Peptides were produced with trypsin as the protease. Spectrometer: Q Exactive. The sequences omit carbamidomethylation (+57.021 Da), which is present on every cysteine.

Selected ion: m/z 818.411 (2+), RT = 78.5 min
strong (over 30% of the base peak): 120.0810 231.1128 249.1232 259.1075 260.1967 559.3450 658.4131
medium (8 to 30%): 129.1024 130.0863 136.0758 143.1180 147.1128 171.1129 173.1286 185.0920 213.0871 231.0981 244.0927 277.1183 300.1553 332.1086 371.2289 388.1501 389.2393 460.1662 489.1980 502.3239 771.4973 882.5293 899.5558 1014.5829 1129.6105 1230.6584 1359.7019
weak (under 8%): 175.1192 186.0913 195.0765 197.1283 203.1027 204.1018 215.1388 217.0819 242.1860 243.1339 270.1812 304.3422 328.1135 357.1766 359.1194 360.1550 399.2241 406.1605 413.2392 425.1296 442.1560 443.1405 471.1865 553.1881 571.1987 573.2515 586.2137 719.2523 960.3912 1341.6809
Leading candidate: EFETDDQLVGLELK (0.99)
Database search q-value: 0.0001
Matched peaks: 120.0810 is imm. F | 129.1024 is y1-H2O | 130.0863 is y1-NH3 | 143.1180 is int(GL-CO) | 147.1128 is y1 | 171.1129 is int(GL) | 203.1027 is int(ET-CO) | 213.0871 is int(ET-H2O) | 215.1388 is int(LE-CO) | 217.0819 is int(TD) | 231.0981 is int(ET) | 242.1860 is y2-H2O | 243.1339 is int(LE) | 244.0927 is int(DQ) | 249.1232 is a2 | 259.1075 is b2-H2O | 260.1967 is y2 | 270.1812 is int(LVG) | 277.1183 is b2 | 300.1553 is int(GLE) | 332.1086 is int(TDD) | 357.1766 is int(DQL) | 359.1194 is int(DDQ) | 371.2289 is y3-H2O | 388.1501 is b3-H2O | 389.2393 is y3 | 399.2241 is int(VGLE) | 406.1605 is b3 | 413.2392 is int(GLEL) | 460.1662 is int(TDDQ) | 489.1980 is b4-H2O | 502.3239 is y4 | 559.3450 is y5 | 658.4131 is y6 | 719.2523 is b6-H2O | 771.4973 is y7 | 882.5293 is y8-NH3 | 899.5558 is y8 | 960.3912 is b8-H2O | 1014.5829 is y9 | 1129.6105 is y10 | 1230.6584 is y11 | 1341.6809 is y12-H2O | 1359.7019 is y12